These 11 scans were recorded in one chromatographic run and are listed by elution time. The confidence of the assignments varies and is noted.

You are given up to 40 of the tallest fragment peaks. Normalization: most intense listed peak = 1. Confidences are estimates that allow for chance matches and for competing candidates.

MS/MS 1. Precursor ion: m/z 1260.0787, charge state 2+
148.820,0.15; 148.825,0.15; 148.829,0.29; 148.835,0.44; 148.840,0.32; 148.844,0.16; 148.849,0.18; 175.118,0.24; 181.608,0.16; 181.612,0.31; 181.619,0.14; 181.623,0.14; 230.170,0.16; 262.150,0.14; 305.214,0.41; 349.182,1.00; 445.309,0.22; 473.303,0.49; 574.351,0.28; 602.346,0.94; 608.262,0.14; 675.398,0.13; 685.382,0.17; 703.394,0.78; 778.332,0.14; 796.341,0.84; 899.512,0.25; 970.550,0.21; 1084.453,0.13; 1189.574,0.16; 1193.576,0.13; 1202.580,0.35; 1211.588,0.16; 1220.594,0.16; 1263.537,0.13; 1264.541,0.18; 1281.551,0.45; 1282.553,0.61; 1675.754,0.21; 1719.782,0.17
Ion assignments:
y1	175.118
y2	262.150
y3	349.182
y6	608.262
y8	796.341
y13	1281.551
b2	473.303
b3	602.346
b4	703.394
b6	899.512
b7	970.550
y8-18	778.332
y13-18	1263.537
b4-18	685.382
b9-18	1220.594
a2	445.309
a3	574.351
a4	675.398
intact tag	305.214
y13-18 iso1	1264.541
y13 iso1	1282.553
Assignment: (tmtpro)-PAETPVATS(ph)PTATDSTSGDSSR, fairly high, 90%; (tmtpro)-PAETPVAT(ph)SPTATDSTSGDSSR, very low, 10%
The fragments leave the site open.
PTMs: a TMTpro tag on the N-terminus and phosphorylation on S9
Theoretical neutral mass: 2518.1397 Da
Bond coverage: 11 of 21
Residues the ladder does not order: P1-A2, P5-V6, T8-S9, P10-D14, S15-T16, S17-D19

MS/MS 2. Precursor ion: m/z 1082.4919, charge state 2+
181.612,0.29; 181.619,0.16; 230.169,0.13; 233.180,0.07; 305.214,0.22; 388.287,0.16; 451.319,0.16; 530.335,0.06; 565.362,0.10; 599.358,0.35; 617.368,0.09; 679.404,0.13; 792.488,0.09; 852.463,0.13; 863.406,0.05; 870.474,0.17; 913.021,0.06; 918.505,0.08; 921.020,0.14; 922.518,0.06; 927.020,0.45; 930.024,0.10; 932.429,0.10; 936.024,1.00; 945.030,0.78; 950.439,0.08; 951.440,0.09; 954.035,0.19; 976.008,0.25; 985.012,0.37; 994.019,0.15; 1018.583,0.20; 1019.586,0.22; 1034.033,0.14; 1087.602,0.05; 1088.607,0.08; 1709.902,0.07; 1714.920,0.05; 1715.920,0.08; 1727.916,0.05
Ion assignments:
y1	451.319
y2	565.362
y3	679.404
y4	792.488
y6	1018.583
y7-98	1087.602
b2-18	530.335
b3-98	617.368
intact tag	305.214
y6 iso1	1019.586
Assignment: (tmtpro)-SRS(ph)PS(ph)S(ph)PELNNK(tmtpro), low, 50%; (tmtpro)-S(ph)RSPS(ph)S(ph)PELNNK(tmtpro), very low, 30%
The fragments leave the site open.

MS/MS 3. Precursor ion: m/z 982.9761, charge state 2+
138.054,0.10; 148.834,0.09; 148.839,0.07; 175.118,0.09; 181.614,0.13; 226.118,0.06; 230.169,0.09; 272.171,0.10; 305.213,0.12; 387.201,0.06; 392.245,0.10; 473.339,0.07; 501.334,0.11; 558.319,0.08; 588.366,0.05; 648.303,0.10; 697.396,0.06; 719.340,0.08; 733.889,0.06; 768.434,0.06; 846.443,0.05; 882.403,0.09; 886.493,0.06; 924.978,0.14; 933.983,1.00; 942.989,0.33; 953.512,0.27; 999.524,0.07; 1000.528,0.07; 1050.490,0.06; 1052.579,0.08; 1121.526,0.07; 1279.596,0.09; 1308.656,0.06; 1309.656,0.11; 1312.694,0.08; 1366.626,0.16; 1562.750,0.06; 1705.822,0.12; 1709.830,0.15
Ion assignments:
y1	175.118
y8	648.303
y9	719.340
y10	882.403
b2	501.334
b3	588.366
y12-98	1050.490
y13-98	1121.526
y15-98	1279.596
y16-98	1366.626
b7-98	886.493
a2	473.339
precursor-98^2	933.983
intact tag	305.213
Assignment: (tmtpro)-PVSSAAS(ph)VYAGAGGSGSR, high, 98%
PTMs: a TMTpro tag on the N-terminus and phosphorylation on S7
Theoretical neutral mass: 1963.9325 Da
Bond coverage: 6 of 17
Residues the ladder does not order: P1-V2, S4-V8, G11-S17

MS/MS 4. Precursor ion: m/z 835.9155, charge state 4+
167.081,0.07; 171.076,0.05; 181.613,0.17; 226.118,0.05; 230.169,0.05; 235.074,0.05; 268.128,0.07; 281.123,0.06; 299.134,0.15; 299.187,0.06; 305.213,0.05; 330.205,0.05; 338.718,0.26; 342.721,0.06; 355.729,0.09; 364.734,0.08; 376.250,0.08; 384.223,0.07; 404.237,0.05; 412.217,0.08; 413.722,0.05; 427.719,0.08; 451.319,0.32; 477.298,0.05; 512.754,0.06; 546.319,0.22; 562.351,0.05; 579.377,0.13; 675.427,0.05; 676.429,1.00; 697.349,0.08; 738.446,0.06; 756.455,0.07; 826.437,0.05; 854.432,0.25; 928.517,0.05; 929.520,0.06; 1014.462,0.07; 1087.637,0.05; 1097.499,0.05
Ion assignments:
y1	451.319
y2	579.377
y3	676.429
y3^2	338.718
y7	1087.637
b1	376.250
b2	477.298
b5	854.432
b6	1014.462
y2-17	562.351
y3-17^2	330.205
b3-98	546.319
b5-98	756.455
b7-18	1097.499
a5	826.437
internal PQ	226.118
internal SM(ox)	235.074
internal PSN-18	281.123
internal PSN	299.134
internal PSNI	412.217
intact tag	305.213
Assignment: (tmtpro)-ATS(ph)PLC(cam)TSTASM(ox)VSSSPSTPSNIPQK(tmtpro), fairly high, 90%
PTMs: a TMTpro tag on the N-terminus, phosphorylation on S3, carbamidomethylation on C6, oxidation on M12 and a TMTpro tag on K26
Theoretical neutral mass: 3339.6225 Da
Bond coverage: 8 of 25
Residues the ladder does not order: S3-L5, T7-T19, P20-I23

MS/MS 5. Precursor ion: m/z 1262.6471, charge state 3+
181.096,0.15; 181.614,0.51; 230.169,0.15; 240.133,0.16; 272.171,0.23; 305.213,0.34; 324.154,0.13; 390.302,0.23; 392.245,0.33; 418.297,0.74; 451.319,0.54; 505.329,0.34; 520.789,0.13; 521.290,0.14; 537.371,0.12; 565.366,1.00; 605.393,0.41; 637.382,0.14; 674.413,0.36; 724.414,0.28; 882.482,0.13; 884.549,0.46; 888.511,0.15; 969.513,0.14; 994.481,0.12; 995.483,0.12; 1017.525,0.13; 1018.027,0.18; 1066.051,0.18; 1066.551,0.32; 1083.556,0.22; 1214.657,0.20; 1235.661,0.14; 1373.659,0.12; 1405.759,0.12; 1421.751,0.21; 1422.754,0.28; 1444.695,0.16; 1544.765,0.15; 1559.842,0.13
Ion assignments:
y1	451.319
y3	637.382
y4	724.414
y6	882.482
y7	969.513
y8	1083.556
y12	1421.751
b1	418.297
b2	565.366
b5	888.511
y10-18	1235.661
a1	390.302
a2	537.371
internal APA	240.133
internal PPE	324.154
intact tag	305.213
y12 iso1	1422.754
Assignment: (tmtpro)-IFPPETS(ph)ASVAATPPPSTASAPAAVNSSASADK(tmtpro), very low, 20%; (tmtpro)-IFPPETSASVAAT(ph)PPPSTASAPAAVNSSASADK(tmtpro), very low, 20%; (tmtpro)-IFPPET(ph)SASVAATPPPSTASAPAAVNSSASADK(tmtpro), very low, 15%; (tmtpro)-IFPPETSAS(ph)VAATPPPSTASAPAAVNSSASADK(tmtpro), very low, 10%
The fragments leave the site open.

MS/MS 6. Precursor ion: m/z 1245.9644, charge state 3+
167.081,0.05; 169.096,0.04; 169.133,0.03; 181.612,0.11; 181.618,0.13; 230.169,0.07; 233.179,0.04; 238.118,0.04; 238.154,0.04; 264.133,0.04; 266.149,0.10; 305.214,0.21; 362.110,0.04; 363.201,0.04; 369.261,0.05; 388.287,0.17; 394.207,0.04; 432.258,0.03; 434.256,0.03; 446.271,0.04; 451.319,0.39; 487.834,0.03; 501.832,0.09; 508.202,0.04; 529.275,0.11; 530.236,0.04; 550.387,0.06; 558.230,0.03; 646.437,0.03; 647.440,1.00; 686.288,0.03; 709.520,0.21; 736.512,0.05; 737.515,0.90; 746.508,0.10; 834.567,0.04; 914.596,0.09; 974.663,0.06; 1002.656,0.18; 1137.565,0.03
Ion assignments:
y1	451.319
y2	550.387
y3	647.440
y4	746.508
y6	914.596
b1	737.515
b1^2	369.261
b2	834.567
b4	1002.656
b4^2	501.832
a1	709.520
a4	974.663
internal PA	169.096
internal PPA	266.149
internal PPS(ph)	362.110
internal PPAP	363.201
internal PPS(ph)PV	558.230
internal PPS(ph)PVQ	686.288
intact tag	305.214
Assignment: (tmtpro)-K(tmtpro)PPAPPS(ph)PVQSQS(ph)PSTNWS(ph)PAVPVK(tmtpro), very low, 30%; (tmtpro)-K(tmtpro)PPAPPS(ph)PVQS(ph)QSPSTNWS(ph)PAVPVK(tmtpro), very low, 10%; (tmtpro)-K(tmtpro)PPAPPS(ph)PVQSQSPS(ph)TNWS(ph)PAVPVK(tmtpro), very low, 10%; (tmtpro)-K(tmtpro)PPAPPSPVQSQS(ph)PS(ph)TNWS(ph)PAVPVK(tmtpro), very low, 5%
The fragments leave the site open.

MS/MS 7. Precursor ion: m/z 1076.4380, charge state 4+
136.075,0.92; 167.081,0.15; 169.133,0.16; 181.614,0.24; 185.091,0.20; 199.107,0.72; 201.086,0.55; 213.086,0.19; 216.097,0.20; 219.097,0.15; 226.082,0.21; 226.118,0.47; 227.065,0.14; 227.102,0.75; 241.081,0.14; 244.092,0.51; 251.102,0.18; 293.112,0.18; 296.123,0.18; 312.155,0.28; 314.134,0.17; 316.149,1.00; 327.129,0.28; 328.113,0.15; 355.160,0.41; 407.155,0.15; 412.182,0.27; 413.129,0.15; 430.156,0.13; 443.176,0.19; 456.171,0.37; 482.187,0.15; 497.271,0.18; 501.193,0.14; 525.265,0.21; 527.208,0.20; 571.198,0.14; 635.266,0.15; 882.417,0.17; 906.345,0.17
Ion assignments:
y2	219.097
y3	316.149
b2	244.092
b4	430.156
b5	501.193
y2-18	201.086
b2-18	226.082
b2-17	227.065
b4-17	413.129
a2	216.097
internal GAP	226.118
internal PSE-18	296.123
internal PVD	312.155
internal PSE	314.134
internal PDN	327.129
internal DPD	328.113
internal PQE	355.160
internal YQD	407.155
internal PQEG	412.182
internal PSEE	443.176
internal PDNE	456.171
internal PQEGI	525.265
internal PDNEA	527.208
Imm-Y	136.075
Assignment: NEEGAPQEGILEDM(ox)PVDPDNEAYEMPSEEGYQDYEPEA, very low, 30%; NEEGAPQEGILEDMPVDPDNEAYEM(ox)PSEEGYQDYEPEA, very low, 30%
The fragments leave the site open.

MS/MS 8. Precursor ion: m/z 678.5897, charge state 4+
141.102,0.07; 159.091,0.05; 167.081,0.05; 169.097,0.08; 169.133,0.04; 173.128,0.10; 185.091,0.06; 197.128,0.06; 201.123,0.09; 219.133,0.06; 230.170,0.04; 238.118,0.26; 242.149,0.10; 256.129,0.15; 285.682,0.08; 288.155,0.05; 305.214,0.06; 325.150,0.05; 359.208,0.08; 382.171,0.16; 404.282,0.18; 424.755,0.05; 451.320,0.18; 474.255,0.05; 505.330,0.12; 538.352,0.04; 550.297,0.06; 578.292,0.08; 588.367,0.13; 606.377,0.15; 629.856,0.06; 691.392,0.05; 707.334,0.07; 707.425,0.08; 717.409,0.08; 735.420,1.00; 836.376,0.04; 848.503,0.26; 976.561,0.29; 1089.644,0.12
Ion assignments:
y2	219.133
y5	474.255
b1	404.282
b2	505.330
b3	606.377
b4	735.420
b5	848.503
b6	976.561
b7	1089.644
y2-18	201.123
y3-18	288.155
b3-18	588.367
b4-18	717.409
a4	707.425
internal PA-28	141.102
internal PS-18	167.081
internal PA	169.097
internal PV-28	169.133
internal PS	185.091
internal PV	197.128
internal PAS-18	238.118
internal IQ	242.149
internal PAS	256.129
intact tag	305.214
Assignment: (tmtpro)-VTTEIQLPSQSPVEEQS(ph)PASLS, low, 40%; (tmtpro)-VTTEIQLPSQS(ph)PVEEQSPASLS, very low, 35%; (tmtpro)-VTTEIQLPS(ph)QSPVEEQSPASLS, very low, 10%
The fragments leave the site open.

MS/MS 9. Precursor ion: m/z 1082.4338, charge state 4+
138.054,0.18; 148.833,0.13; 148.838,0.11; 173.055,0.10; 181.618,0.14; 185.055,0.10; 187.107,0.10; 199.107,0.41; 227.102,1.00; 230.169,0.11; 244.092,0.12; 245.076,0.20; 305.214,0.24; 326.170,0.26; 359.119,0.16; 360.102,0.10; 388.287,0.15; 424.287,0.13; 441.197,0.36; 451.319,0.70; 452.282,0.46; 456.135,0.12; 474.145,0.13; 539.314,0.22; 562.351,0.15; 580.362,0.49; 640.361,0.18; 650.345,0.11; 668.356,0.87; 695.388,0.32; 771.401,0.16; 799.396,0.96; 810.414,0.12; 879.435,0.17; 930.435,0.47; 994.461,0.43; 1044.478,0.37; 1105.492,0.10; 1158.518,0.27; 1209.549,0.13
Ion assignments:
y1	451.319
y2	580.362
y3	695.388
y4	810.414
b1	452.282
b2	539.314
b3	668.356
b4	799.396
b5	930.435
b6	1044.478
b7	1158.518
y2-18	562.351
y5-98	879.435
y6-98	994.461
y8-98	1209.549
b3-18	650.345
a1	424.287
a3	640.361
a4	771.401
internal GD	173.055
internal PE-28	199.107
internal PE	227.102
internal QD	244.092
internal DE	245.076
internal DLP	326.170
internal GGDE	359.119
internal DED	360.102
internal PEVD	441.197
intact tag	305.214
Assignment: (tmtpro)-FSEMMNNM(ox)GGDEDVDLPEVDGADDDSQDS(ph)DDEK(tmtpro) as its M+1 isotope, fairly high, 90%
PTMs: a TMTpro tag on the N-terminus, oxidation on M8, phosphorylation on S29 and a TMTpro tag on K33
Theoretical neutral mass: 4324.7264 Da
Bond coverage: 11 of 32
Residues the ladder does not order: M8-S29

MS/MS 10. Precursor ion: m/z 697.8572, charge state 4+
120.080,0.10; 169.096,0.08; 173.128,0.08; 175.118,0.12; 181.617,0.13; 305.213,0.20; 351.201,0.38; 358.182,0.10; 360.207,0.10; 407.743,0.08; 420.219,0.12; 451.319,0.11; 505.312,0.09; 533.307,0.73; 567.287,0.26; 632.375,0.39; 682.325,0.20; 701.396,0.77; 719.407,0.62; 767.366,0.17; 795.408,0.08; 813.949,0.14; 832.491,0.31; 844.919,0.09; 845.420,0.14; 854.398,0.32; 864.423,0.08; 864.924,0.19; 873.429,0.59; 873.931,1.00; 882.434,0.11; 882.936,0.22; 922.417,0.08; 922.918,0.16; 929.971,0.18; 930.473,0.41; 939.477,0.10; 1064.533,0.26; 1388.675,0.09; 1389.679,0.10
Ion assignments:
y1	175.118
y4	420.219
y5	567.287
y7	767.366
y8	854.398
y10	1064.533
y18^2	922.417
b2	533.307
b3	632.375
b4	719.407
b5	832.491
y14-98	1388.675
y17-98^2	844.919
y18-98^2	873.429
y19-98^2	929.971
b4-18	701.396
b14-98^2	813.949
a2	505.312
internal GSGR	358.182
Imm-F	120.080
intact tag	305.213
y17-98^2 iso1	845.420
y18-98^2 iso1	873.931
y18^2 iso1	922.918
y14-98 iso1	1389.679
Assignment: (tmtpro)-PMVSLLGSGRPTGS(ph)PLSAEFSGTR, medium, 70%; (tmtpro)-PMVSLLGS(ph)GRPTGSPLSAEFSGTR, very low, 15%; (tmtpro)-PMVSLLGSGRPT(ph)GSPLSAEFSGTR, very low, 10%
The fragments leave the site open.

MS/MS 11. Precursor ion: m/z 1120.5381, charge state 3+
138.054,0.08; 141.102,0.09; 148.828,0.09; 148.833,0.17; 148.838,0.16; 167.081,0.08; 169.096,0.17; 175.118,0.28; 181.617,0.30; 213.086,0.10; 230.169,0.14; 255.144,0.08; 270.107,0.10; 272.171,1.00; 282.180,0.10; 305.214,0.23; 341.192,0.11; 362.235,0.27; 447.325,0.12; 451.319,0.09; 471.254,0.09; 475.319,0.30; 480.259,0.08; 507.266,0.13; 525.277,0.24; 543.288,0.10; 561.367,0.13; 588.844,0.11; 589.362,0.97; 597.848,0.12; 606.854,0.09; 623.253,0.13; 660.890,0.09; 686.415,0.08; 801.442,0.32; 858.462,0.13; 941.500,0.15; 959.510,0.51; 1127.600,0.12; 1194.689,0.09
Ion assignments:
y1	175.118
y2	272.171
y5	623.253
b1	362.235
b2	475.319
b3	589.362
b4	686.415
b5	801.442
b6	858.462
b7	959.510
b9	1127.600
y2-17	255.144
y3-98	341.192
y5-98	525.277
y9-98^2	606.854
b7-18	941.500
a2	447.325
a3	561.367
internal PA-28	141.102
internal PA	169.096
internal PD	213.086
internal PDG	270.107
internal PAL	282.180
intact tag	305.214
Assignment: (tmtpro)-GLNPDGTPALS(ph)TLGGFS(ph)PASK(tmtpro)PSS(ph)PR, low, 55%; (tmtpro)-GLNPDGTPALST(ph)LGGFS(ph)PASK(tmtpro)PSS(ph)PR, very low, 30%; (tmtpro)-GLNPDGTPALS(ph)T(ph)LGGFSPASK(tmtpro)PSS(ph)PR, very low, 5%
The fragments leave the site open.

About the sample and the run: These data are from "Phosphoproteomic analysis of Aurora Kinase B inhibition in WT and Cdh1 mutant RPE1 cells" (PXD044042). The sample under study is from Homo sapiens. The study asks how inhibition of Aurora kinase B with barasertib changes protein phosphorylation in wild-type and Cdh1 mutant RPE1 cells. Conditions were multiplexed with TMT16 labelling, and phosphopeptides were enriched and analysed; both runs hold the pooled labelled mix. Digestion enzyme: trypsin. Peptides were fragmented with HCD and the spectra were recorded on Orbitrap Eclipse.